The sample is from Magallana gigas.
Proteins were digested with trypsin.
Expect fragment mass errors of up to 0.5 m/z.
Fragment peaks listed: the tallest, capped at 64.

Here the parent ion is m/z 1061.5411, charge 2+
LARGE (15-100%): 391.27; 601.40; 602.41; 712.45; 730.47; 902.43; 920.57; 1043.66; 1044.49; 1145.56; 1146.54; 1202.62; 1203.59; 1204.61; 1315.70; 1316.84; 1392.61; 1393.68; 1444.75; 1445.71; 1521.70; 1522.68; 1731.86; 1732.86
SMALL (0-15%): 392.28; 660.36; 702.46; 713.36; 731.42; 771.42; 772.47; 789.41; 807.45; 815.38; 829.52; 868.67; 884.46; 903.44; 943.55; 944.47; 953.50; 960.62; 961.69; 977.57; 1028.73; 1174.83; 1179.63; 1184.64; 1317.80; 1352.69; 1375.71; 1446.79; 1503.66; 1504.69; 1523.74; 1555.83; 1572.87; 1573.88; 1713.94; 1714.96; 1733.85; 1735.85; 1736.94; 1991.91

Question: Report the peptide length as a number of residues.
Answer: 19 residues.

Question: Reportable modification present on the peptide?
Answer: The answer is no.

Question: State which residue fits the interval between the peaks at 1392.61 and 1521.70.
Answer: The residue mass of glutamate (E) is 129.04, which matches the gap of 129.09.

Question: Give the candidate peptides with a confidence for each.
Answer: LSSVYQELGSDNVEPLPFK - 99%

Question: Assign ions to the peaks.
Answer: y_3 391.27; y_5 601.40; y_6 730.47; y_7 829.52; y_8 943.55; y_10 1145.56; y_11 1202.62; y_12 1315.70; y_13 1444.75; y_14 1572.87; y_15 1735.85; y_15 2+ 868.67; y_17 2+ 961.69; b_7 807.45; b_8 920.57; b_9 977.57; b_11 1179.63; b_13 1392.61; b_14 1521.70; b_16 1731.86; y_6-H2O 712.45; y_11-H2O 1184.64; y_14-NH3 1555.83; y_18-NH3 1991.91; b_6-H2O 660.36; b_7-H2O 789.41; b_8-H2O 902.43; b_9-NH3 960.62; b_13-NH3 1375.71; b_14-H2O 1503.66; b_16-H2O 1713.94; y_3 M+1 392.28; y_5 M+1 602.41; y_6 M+1 731.42; y_8 M+1 944.47; y_10 M+1 1146.54; y_11 M+1 1203.59; y_12 M+1 1316.84; b_13 M+1 1393.68; y_13 M+1 1445.71; b_14 M+1 1522.68; y_14 M+1 1573.88; b_16 M+1 1732.86; y_15 M+1 1736.94

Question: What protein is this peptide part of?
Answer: Calponin-homology (CH) domain-containing protein (A0A8W8J0D5), residues 1868 to 1886; number of other genes with the same peptide: 2.

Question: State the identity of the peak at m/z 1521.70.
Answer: At m/z 1521.70: b_14, corresponding to the first 14 residues (LSSVYQELGSDNVE), charge 1+.

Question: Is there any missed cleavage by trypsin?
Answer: None were missed.

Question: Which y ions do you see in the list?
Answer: y3, y5, y6, y7, y8, y10, y11, y12, y13, y14, y15 and y17.